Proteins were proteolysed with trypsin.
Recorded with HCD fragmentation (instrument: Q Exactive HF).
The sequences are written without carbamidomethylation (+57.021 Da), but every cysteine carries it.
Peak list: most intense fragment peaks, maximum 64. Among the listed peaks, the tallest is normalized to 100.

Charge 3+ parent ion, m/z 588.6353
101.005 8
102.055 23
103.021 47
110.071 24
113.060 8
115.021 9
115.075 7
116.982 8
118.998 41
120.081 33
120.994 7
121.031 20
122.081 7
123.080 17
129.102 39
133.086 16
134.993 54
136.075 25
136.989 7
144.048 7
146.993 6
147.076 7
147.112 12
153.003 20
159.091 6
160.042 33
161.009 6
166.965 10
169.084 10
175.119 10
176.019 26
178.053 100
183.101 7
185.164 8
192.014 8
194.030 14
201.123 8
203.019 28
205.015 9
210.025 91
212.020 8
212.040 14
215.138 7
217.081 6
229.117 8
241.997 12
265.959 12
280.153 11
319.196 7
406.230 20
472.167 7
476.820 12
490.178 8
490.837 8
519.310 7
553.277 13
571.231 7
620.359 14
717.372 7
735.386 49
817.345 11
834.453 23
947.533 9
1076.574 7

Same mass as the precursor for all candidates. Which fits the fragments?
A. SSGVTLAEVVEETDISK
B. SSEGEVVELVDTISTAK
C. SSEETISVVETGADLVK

Final answer: B, SSEGEVVELVDTISTAK. Matched fragment ions of the b and y series: 2 for A, 11 for B and 1 for C.

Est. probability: 0.99
Interpreted peaks:
  147.112 y1
  319.196 y3
  406.230 y4
  519.310 y5
  620.359 y6
  735.386 y7
  834.453 y8
  947.533 y9
  1076.574 y10
  490.178 b5
  817.345 b8
  129.102 y1-H2O
  201.123 y2-NH3
  717.372 y7-H2O
  472.167 b5-H2O
  571.231 b6-H2O
  147.076 a2
  102.055 imm. E